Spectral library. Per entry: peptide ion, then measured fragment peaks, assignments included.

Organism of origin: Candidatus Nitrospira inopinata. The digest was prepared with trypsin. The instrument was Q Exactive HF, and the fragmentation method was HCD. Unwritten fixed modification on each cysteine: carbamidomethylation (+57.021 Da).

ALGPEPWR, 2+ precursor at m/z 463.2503
(69.071, 2%)
(70.066, 29%) [P immonium]
(72.082, 9%)
(82.372, 3%)
(84.045, 3%) [E-18 immonium]
(84.082, 5%)
(85.011, 2%)
(86.097, 97%) [L/I immonium]
(92.017, 3%)
(102.056, 4%) [E immonium]
(110.072, 7%)
(112.088, 4%) [R-17 immonium]
(115.087, 2%)
(116.071, 4%)
(120.081, 11%)
(123.989, 2%)
(127.087, 28%) [internal-GP-28]
(129.103, 4%)
(133.043, 2%)
(136.076, 3%)
(143.118, 2%) [internal-LG-28]
(155.082, 28%) [internal-GP]
(157.098, 2%)
(157.134, 100%) [a2]
(158.093, 2%) [y1-17]
(159.092, 2%) [W immonium]
(166.087, 4%)
(171.113, 2%) [internal-LG]
(175.119, 25%) [y1]
(178.054, 11%)
(181.098, 3%)
(185.129, 34%) [b2]
(187.072, 2%)
(199.108, 9%) [internal-PE-28]
(207.114, 3%)
(210.026, 37%)
(215.140, 4%)
(227.103, 14%) [internal-PE]
(229.630, 3%)
(234.992, 2%)
(242.150, 5%) [b3]
(252.037, 3%)
(256.130, 5%)
(284.125, 11%) [internal-GPE]
(284.141, 3%) [internal-PW]
(333.672, 4%) [y5-18^2]
(342.678, 29%) [y5^2]
(360.030, 2%)
(361.201, 2%) [y2]
(362.183, 4%) [y6-18^2]
(371.188, 9%) [y6^2]
(432.723, 15%)
(441.225, 8%) [y3-17]
(445.981, 4%)
(458.252, 80%) [y3]
(550.837, 3%)
(569.284, 10%) [y4-18]
(587.295, 16%) [y4]
(615.355, 2%)
(615.858, 2%)
(647.321, 3%)
(684.348, 18%) [y5]
(724.343, 4%) [y6-17]
(741.369, 73%) [y6]
Estimated probability: 0.99

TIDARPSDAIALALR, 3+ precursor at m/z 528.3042
(110.072, 2%)
(115.051, 6%)
(115.087, 2%)
(120.081, 3%)
(127.087, 4%)
(136.076, 3%)
(142.123, 5%)
(143.118, 8%)
(157.134, 5%) [internal-AI-28]
(158.093, 3%) [y1-17]
(159.077, 2%)
(169.098, 3%)
(169.134, 2%)
(171.113, 5%)
(173.093, 2%)
(175.119, 19%) [y1]
(185.129, 5%) [internal-AI]
(186.124, 4%)
(187.145, 92%) [a2]
(211.120, 3%)
(214.119, 15%)
(215.140, 9%) [b2]
(228.146, 2%) [internal-AR]
(256.166, 2%) [internal-AIA]
(271.177, 4%) [y2-17]
(275.113, 3%)
(276.117, 3%)
(283.141, 2%)
(285.156, 2%)
(288.204, 4%) [y2]
(342.215, 3%) [y3-17]
(343.174, 7%) [internal-DAR]
(355.222, 3%)
(359.241, 11%) [y3]
(364.228, 11%)
(404.222, 2%)
(458.310, 4%)
(472.325, 15%) [y4]
(513.803, 3%) [y10^2]
(543.363, 31%) [y5]
(559.357, 7%)
(583.339, 2%) [y11-17^2]
(591.853, 2%) [y11^2]
(598.295, 3%)
(627.371, 51%) [y12^2]
(630.395, 5%)
(642.286, 10%)
(656.447, 4%) [y6]
(675.880, 2%) [y13-18^2]
(676.374, 3%) [y13-17^2]
(684.885, 100%) [y13^2]
(713.322, 5%)
(727.442, 35%)
(741.428, 6%) [y14^2]
(826.407, 4%)
(841.491, 11%)
(852.459, 6%)
(856.418, 11%) [b8]
(897.444, 4%)
(927.455, 16%) [b9]
(1026.596, 13%) [y10]
(1040.537, 2%) [b10]
(1081.564, 2%)
(1194.649, 2%)
Estimated probability: 0.99

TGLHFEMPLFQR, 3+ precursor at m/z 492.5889
(102.056, 4%) [E immonium]
(104.053, 24%) [M immonium]
(110.072, 21%) [H immonium]
(115.087, 3%)
(116.071, 6%)
(120.081, 31%) [F immonium]
(158.093, 3%) [y1-17]
(159.077, 3%) [b2]
(165.102, 3%)
(175.119, 29%) [y1]
(183.150, 21%) [internal-PL-28]
(210.026, 10%)
(211.145, 12%) [internal-PL]
(229.155, 3%)
(244.093, 3%)
(251.151, 3%) [internal-LH]
(268.141, 4%)
(269.125, 4%)
(276.135, 7%) [internal-FQ]
(277.118, 4%) [internal-FE]
(279.073, 5%)
(281.068, 3%)
(285.135, 8%) [internal-HF]
(286.152, 10%) [y2-17]
(303.178, 16%) [y2]
(303.413, 6%)
(308.173, 5%) [internal-GLH]
(315.130, 4%)
(320.167, 6%)
(329.172, 5%)
(330.696, 25%) [y5^2]
(334.166, 4%) [b6-18^2]
(343.170, 6%) [b6^2]
(358.213, 3%) [internal-PLF]
(362.177, 7%)
(370.691, 15%)
(381.225, 8%) [a4]
(391.697, 4%)
(394.692, 6%)
(396.168, 4%) [internal-HFE-18]
(409.220, 14%) [b4]
(414.177, 6%) [internal-HFE]
(415.210, 4%)
(416.192, 5%)
(433.221, 7%) [y3-17]
(447.236, 4%)
(450.247, 100%) [y3]
(470.772, 5%)
(528.295, 8%) [a5]
(556.289, 18%) [b5]
(563.331, 53%) [y4]
(584.283, 7%)
(601.310, 4%)
(643.358, 7%) [y5-17]
(657.336, 12%) [a6]
(660.384, 86%) [y5]
(667.321, 7%) [b6-18]
(685.332, 53%) [b6]
(715.326, 3%)
(740.373, 4%)
(788.380, 7%) [a7]
(798.363, 7%) [b7-18]
(816.372, 37%) [b7]
(1067.538, 4%) [y8]
Estimated probability: 0.99

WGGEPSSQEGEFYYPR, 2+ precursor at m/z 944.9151
(130.066, 11%)
(132.081, 5%)
(136.076, 5%) [Y immonium]
(157.098, 7%) [internal-PS-28]
(159.092, 38%) [W immonium]
(162.179, 4%)
(167.082, 3%) [internal-PS-18]
(170.061, 12%)
(175.119, 16%) [y1]
(178.054, 5%)
(185.093, 8%) [internal-PS]
(187.072, 5%) [internal-GE]
(187.108, 3%)
(210.026, 6%)
(213.124, 8%)
(216.099, 3%) [internal-SQ]
(227.082, 10%)
(228.135, 4%)
(244.094, 6%) [internal-GGE]
(244.109, 17%) [b2]
(254.114, 6%)
(255.146, 8%) [y2-17]
(256.109, 10%)
(258.109, 7%) [internal-QE]
(272.172, 37%) [y2]
(284.104, 15%)
(289.151, 3%)
(301.130, 30%) [b3]
(385.152, 21%)
(400.183, 8%) [internal-PSSQ]
(402.178, 15%) [a4]
(413.146, 14%)
(430.173, 20%) [b4]
(435.236, 25%) [y3]
(529.227, 8%) [internal-PSSQE]
(598.299, 14%) [y4]
(706.880, 7%)
(715.289, 4%)
(721.322, 3%) [y12-18^2]
(730.329, 31%) [y12^2]
(745.368, 22%) [y5]
(804.774, 3%)
(805.110, 4%)
(805.448, 3%)
(813.769, 7%)
(814.106, 3%)
(819.111, 13%)
(819.446, 18%)
(819.780, 15%)
(874.410, 5%) [y6]
(902.499, 14%)
(928.498, 5%)
(931.432, 39%) [y7]
(1060.474, 30%) [y8]
(1171.511, 6%) [y9-17]
(1188.534, 17%) [y9]
(1275.567, 25%) [y10]
(1345.590, 3%)
(1362.600, 21%) [y11]
(1441.643, 5%) [y12-18]
(1442.645, 6%) [y12-18 isotope]
(1459.652, 100%) [y12]
(1645.715, 7%) [y14]
(1702.744, 8%) [y15]
Estimated probability: 0.99

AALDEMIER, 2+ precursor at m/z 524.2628
(75.257, 1%)
(84.082, 2%)
(86.097, 100%) [L/I immonium]
(88.037, 2%)
(102.056, 2%) [E immonium]
(110.072, 2%)
(112.088, 3%) [R-17 immonium]
(115.087, 38%) [a2]
(116.071, 5%)
(120.081, 10%)
(127.087, 3%)
(129.103, 3%)
(136.076, 2%)
(143.082, 31%) [b2]
(157.134, 11%) [internal-AL-28]
(158.093, 3%) [y1-17]
(173.093, 3%)
(175.119, 32%) [y1]
(183.113, 4%)
(185.129, 4%) [internal-AL]
(201.124, 7%) [internal-LD-28]
(210.025, 2%)
(211.145, 4%)
(215.113, 2%)
(229.119, 12%) [internal-LD]
(233.165, 2%)
(235.108, 2%)
(245.077, 5%) [internal-DE]
(256.166, 4%) [b3]
(263.103, 2%)
(269.125, 2%)
(287.136, 3%) [y2-17]
(300.156, 3%) [internal-ALD]
(304.162, 9%) [y2]
(306.109, 3%)
(358.161, 4%) [internal-LDE]
(371.193, 2%) [b4]
(372.221, 2%)
(374.173, 1%) [internal-EMI]
(376.118, 5%) [internal-DEM]
(395.194, 1%)
(400.216, 2%) [y3-17]
(417.246, 13%) [y3]
(437.243, 2%)
(445.756, 30%)
(474.251, 10%)
(489.203, 2%) [internal-LDEM]
(494.755, 2%)
(503.269, 24%)
(516.259, 10%)
(548.287, 23%) [y4]
(575.292, 1%)
(613.326, 7%)
(659.320, 5%) [y5-18]
(664.345, 2%)
(677.330, 39%) [y5]
(726.409, 4%)
(774.347, 3%) [y6-18]
(775.329, 1%) [y6-17]
(792.357, 65%) [y6]
(846.429, 1%)
(874.428, 2%)
(905.441, 26%) [y7]
(976.480, 3%) [y8]
Estimated probability: 0.99

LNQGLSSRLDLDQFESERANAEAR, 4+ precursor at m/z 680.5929
(200.140, 6%) [a2]
(210.026, 3%)
(211.108, 14%) [b2-17]
(226.083, 5%)
(228.135, 21%) [b2]
(243.109, 6%) [internal-NQ]
(246.157, 50%) [y2]
(339.167, 6%) [b3-17]
(351.167, 6%)
(356.194, 5%) [b3]
(394.213, 7%) [y7^2]
(396.189, 8%) [b4-17]
(464.253, 5%)
(502.251, 18%) [y9^2]
(559.285, 4%)
(566.772, 13%) [y10^2]
(619.307, 11%)
(619.558, 12%)
(631.316, 5%) [y6]
(640.306, 19%) [y11^2]
(643.562, 5%)
(643.810, 10%)
(644.059, 6%)
(658.858, 5%)
(671.844, 4%)
(695.330, 6%) [y12-18^2]
(695.824, 12%) [y12-17^2]
(703.012, 11%) [y18^3]
(704.336, 40%) [y12^2]
(726.350, 5%)
(732.023, 50%) [y19^3]
(761.850, 13%) [y13^2]
(769.717, 23%) [y20^3]
(782.721, 4%)
(783.053, 6%)
(787.396, 6%)
(788.725, 100%) [y21^3]
(818.392, 20%) [y14^2]
(825.407, 9%) [b22^3]
(825.737, 30%)
(831.411, 93%) [y22^3]
(835.073, 5%)
(840.424, 4%)
(857.450, 4%)
(857.747, 6%)
(858.076, 16%)
(863.751, 14%)
(867.407, 7%)
(869.425, 57%) [y23^3]
(873.082, 10%)
(875.906, 7%) [y15^2]
(932.445, 6%) [y16^2]
(957.503, 7%)
(974.953, 5%)
(986.466, 4%) [y9-17]
(1046.007, 4%)
(1060.009, 10%)
(1068.540, 4%)
(1085.561, 8%)
(1089.018, 4%) [y19-17^2]
(1115.518, 6%) [y10-17]
(1124.037, 8%)
(1181.060, 4%)
(1199.606, 4%)
Estimated probability: 0.99